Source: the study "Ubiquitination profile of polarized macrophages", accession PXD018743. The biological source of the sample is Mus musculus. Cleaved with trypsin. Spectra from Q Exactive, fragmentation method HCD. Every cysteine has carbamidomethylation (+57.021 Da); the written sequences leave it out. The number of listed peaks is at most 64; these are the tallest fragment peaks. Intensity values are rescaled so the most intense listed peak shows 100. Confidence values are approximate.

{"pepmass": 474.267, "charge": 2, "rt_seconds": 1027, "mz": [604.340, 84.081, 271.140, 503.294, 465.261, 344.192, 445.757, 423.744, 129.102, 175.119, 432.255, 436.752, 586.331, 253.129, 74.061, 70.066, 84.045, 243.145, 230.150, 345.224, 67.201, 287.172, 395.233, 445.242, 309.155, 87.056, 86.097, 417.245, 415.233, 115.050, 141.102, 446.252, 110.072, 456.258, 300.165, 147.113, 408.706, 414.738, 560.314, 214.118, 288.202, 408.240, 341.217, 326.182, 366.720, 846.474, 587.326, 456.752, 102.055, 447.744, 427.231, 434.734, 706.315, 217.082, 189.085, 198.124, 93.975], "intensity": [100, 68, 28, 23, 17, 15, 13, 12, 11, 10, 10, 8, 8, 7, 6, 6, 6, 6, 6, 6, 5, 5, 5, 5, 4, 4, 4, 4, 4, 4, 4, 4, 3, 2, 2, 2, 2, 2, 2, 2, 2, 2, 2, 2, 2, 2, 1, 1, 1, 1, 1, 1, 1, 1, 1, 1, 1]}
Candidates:
1. TK(+114.04)TASGIR, probability 99%
Modifications: a diglycine remnant of ubiquitin on K2
Chemical formula: C38H70N14O14
Calculated mass: 946.5196 Da
Intensity explained: 52%
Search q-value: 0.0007
Measured neutral mass: 946.519 Da
Labelled peaks: 74.061 a1 | 86.097 Imm-L/I | 175.119 y1 | 243.145 y5-H2O++ | 288.202 y2 | 326.182 b2-H2O | 344.192 b2 | 345.224 y3 | 414.738 y7-H2O++ | 415.233 y4-NH3 | 417.245 a3 | 423.744 y7++ | 427.231 b3-H2O | 432.255 y4 | 445.242 b3 | 465.261 precursor-H2O++ | 503.294 y5 | 586.331 y6-H2O | 604.340 y6 | 846.474 y7